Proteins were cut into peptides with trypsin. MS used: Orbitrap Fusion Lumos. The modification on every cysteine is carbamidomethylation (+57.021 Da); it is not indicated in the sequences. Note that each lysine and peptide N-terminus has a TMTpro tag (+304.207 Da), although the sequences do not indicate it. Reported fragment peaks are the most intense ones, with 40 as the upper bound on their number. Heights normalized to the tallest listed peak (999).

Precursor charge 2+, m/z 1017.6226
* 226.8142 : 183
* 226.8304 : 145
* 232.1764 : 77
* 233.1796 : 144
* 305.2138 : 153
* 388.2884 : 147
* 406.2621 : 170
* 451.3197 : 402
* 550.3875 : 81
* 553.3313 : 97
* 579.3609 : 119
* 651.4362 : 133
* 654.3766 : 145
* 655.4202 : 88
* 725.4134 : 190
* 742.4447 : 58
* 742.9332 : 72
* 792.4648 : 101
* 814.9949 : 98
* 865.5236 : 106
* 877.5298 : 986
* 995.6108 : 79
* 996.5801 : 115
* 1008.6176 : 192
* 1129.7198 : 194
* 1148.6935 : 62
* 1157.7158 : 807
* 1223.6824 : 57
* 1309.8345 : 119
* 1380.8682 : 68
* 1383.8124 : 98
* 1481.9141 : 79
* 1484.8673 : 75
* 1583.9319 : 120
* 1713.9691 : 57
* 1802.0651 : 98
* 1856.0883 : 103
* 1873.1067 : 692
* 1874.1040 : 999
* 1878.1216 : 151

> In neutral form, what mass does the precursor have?
With 1.00728 as the proton mass, (m/z − 1.00728) × 2 = 2033.231 Da.

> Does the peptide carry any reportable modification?
No.

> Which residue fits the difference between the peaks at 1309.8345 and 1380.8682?
Spacing 71.0337 -> alanine (A), residue mass 71.0371.

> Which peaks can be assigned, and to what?
y5 at 877.5298, b5 at 1157.7158, y1 at 451.3197, a5 at 1129.7198, prec-H2O²⁺ at 1008.6176, b4 at 725.4134, b1 at 406.2621, cleaved tag at 305.2138, b3 at 654.3766, y3 at 651.4362, b9 at 1583.9319, b5²⁺ at 579.3609, y6 at 1309.8345, b9²⁺ at 792.4648, y9²⁺ at 814.9949, b7 at 1383.8124, b2 at 553.3313, y6²⁺ at 655.4202, y2 at 550.3875, y8 at 1481.9141, b8 at 1484.8673, b8²⁺ at 742.9332, y7 at 1380.8682

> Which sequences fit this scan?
{"TFTAKPETVK": "very strong"}

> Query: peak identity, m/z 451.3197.
m/z 451.3197: y1, the last residue (K), charge 1+.

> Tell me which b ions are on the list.
b1, b2, b3, b4, b5, b7, b8 and b9.